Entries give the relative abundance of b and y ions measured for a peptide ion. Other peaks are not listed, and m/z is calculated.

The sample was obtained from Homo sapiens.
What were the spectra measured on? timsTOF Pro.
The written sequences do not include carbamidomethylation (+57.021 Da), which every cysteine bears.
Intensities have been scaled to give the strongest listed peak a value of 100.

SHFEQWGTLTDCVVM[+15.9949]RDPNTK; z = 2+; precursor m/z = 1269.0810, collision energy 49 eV
225.098 100 b2
459.256 62 y4
501.209 73 b4
629.268 85 b5
730.384 36 y6
815.347 52 b6
872.369 14 b7
877.420 56 y7
1235.587 38 y10
1302.575 15 b11
1350.614 41 y11

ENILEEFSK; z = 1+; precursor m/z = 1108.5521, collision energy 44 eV
357.177 85 b3
381.213 100 y3
510.256 98 y4
639.298 64 y5
728.346 15 b6
865.467 31 y7
979.509 24 y8

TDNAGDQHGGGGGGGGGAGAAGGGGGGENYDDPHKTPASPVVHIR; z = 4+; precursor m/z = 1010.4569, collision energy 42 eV
217.082 100 b2
288.203 24 y2
331.125 63 b3
402.162 21 b4
459.183 54 b5
488.290 61 y9 2+
524.330 26 y4
538.814 35 y10 2+
562.721 71 b13 2+
574.210 44 b6
591.232 37 b14 2+
676.764 47 b17 2+
702.269 22 b7
712.283 67 b18 2+
719.917 75 y13 2+
720.452 20 y6
740.793 67 b19 2+
776.312 65 b20 2+
777.431 80 y14 2+
807.484 41 y7
811.831 64 b21 2+
839.328 23 b8
840.341 35 b22 2+
897.363 26 b24 2+
916.476 22 y16 2+
925.873 52 b25 2+
953.371 42 b10
954.384 39 b26 2+
975.573 32 y9
982.895 79 b27 2+
1010.392 26 b11
1038.019 70 y18 2+
1047.416 37 b28 2+
1066.530 23 y19 2+
1076.621 53 y10
1095.040 54 y20 2+
1123.551 62 y21 2+
1152.062 37 y22 2+
1180.573 60 y23 2+
1181.457 24 b14
1209.083 41 y24 2+
1238.478 42 b15
1244.602 56 y25 2+
1280.120 26 y26 2+
1295.500 25 b16
1300.996 29 b32 2+
1308.631 48 y27 2+
1401.171 21 y30 2+
1423.558 20 b18
1532.623 57 b36 2+
1679.675 55 b22

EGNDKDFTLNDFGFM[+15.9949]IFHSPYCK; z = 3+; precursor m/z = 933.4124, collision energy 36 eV
307.143 35 y2
416.141 78 b4
469.713 78 y7 2+
526.255 97 y8 2+
567.260 14 y4
599.773 94 y9 2+
654.292 58 y5
659.263 79 b6
673.307 47 y10 2+
701.818 89 y11 2+
791.350 61 y6
907.379 100 b8
938.419 68 y7
946.429 82 y15 2+
996.953 88 y16 2+
1020.463 89 b9
1198.538 64 y9
1326.562 49 b22 2+
1345.607 51 y10
1453.623 38 b13

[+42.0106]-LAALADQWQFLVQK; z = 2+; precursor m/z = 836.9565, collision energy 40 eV
227.139 44 b2
275.171 41 y2
298.176 100 b3
374.240 25 y3
411.260 23 b4
482.297 38 b5
487.324 21 y4
597.324 4 b6
634.392 61 y5
725.383 22 b7
762.451 19 y6
911.462 5 b8
948.530 15 y7
1039.521 10 b9
1076.589 9 y8
1186.589 4 b10
1191.616 20 y9
1262.653 10 y10
1299.673 9 b11
1446.774 15 y12

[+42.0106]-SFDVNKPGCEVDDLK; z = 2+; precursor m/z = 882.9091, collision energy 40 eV
375.224 63 y3
392.145 10 b3
490.251 77 y4
491.214 47 b4
589.319 58 y5
718.362 42 y6
733.352 23 b6
878.392 23 y7
935.414 16 y8
1032.467 68 y9
1160.562 100 y10
1274.604 33 y11
1505.621 22 b13